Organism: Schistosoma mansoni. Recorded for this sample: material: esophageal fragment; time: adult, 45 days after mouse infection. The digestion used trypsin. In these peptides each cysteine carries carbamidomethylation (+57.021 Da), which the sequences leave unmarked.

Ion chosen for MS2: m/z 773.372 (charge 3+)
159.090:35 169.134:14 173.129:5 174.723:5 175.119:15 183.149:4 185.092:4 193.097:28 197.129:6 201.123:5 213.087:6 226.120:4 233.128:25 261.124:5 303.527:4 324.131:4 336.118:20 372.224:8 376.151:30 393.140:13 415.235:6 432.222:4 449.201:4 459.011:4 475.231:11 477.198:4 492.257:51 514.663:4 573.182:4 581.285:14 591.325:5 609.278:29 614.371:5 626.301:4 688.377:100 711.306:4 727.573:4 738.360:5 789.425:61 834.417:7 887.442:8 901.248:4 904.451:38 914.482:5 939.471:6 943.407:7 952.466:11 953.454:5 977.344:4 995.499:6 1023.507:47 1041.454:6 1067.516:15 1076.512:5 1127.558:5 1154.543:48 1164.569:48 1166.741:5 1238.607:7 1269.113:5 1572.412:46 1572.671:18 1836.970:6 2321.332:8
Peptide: WVDAHPVFAMPYDTPVPGYR
Probability correct: 0.99
Other contenders: none close
PTMs: none | Explained intensity: 68% | Bonds covered: 11 of 19 | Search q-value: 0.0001 | Protein match: Alpha-1,4 glucan phosphorylase (A0A3Q0KNL7) | Protein positions: 214-233 | Taxon: Schistosoma mansoni | Residues whose order the peaks leave open: W1-H5, P6-F8, P17-Y19
Ion assignments: 159.090 imm. W, 169.134 internal-PV-28, 175.119 y1, 197.129 internal-PV, 233.128 internal-PY-28, 261.124 internal-PY, 324.131 internal-DAH, 376.151 internal-PYD, 415.235 internal-PVFA, 475.231 y4-17, 477.198 internal-PYDT, 492.257 y4, 581.285 a5, 591.325 y5, 609.278 b5, 626.301 b11^2, 688.377 y6, 789.425 y7, 904.451 y8, 952.466 b8, 953.454 b17-18^2, 1023.507 b9, 1067.516 y9, 1154.543 b10, 1164.569 y10